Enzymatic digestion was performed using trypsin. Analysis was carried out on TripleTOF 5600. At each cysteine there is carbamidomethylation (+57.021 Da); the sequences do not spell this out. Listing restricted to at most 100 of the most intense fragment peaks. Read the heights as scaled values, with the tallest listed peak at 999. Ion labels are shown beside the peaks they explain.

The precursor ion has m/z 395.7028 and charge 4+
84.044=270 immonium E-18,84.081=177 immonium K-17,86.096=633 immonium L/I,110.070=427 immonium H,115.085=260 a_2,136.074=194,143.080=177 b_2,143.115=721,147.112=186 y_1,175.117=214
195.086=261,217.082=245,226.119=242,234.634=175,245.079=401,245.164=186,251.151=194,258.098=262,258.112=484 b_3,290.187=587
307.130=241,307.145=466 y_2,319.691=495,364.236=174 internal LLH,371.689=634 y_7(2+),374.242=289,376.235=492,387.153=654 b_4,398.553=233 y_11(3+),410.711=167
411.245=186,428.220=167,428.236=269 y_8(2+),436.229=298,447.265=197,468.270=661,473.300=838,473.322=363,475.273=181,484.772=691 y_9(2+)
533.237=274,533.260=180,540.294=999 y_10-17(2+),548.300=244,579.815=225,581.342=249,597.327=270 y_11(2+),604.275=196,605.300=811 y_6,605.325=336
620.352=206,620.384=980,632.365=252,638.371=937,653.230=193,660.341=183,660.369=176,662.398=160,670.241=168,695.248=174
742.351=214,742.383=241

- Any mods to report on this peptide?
  None to report.

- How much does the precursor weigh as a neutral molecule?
  From (m/z − 1.00728) × 4 we get 1578.782 Da.

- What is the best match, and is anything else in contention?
  AADEPQLLHGAGICK 0.99